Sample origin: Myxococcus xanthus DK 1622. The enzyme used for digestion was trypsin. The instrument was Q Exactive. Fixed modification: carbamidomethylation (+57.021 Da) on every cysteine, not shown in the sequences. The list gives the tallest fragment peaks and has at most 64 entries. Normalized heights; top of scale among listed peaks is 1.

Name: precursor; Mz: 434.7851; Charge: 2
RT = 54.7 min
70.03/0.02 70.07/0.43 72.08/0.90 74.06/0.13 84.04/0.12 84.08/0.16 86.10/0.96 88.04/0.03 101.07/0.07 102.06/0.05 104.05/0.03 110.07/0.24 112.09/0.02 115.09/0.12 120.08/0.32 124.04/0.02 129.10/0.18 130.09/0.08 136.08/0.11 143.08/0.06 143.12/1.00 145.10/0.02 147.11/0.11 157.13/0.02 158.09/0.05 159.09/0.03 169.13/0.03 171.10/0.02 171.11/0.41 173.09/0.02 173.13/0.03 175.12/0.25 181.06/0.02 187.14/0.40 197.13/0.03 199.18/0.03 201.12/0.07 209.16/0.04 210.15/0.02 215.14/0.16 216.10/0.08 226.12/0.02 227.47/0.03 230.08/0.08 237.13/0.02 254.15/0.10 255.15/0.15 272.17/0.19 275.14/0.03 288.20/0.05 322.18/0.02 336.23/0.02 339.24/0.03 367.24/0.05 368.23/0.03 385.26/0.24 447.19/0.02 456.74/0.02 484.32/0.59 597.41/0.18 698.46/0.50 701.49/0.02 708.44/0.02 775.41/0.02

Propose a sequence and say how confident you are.
AVTLVLPR
Assignment confidence: confident

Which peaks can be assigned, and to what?
143.12: a2, 86.10: Imm-L/I, 72.08: Imm-V, 484.32: y4, 698.46: y6, 70.07: Imm-P, 171.11: b2, 187.14: int TL-CO, 175.12: y1, 385.26: y3, 272.17: y2, 215.14: int TL, 255.15: y2-NH3, 74.06: Imm-T, 254.15: b3-H2O, 201.12: int VT, 367.24: b4-H2O, 158.09: y1-NH3, 197.13: int TL-H2O, 173.13: int VT-CO, 368.23: y3-NH3, 112.09: Imm-R-NH3

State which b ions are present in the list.
b2.

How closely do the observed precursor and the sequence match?
Computed m/z 434.7844, giving +1.7 ppm error.

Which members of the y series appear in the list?
y1, y2, y3, y4 and y6.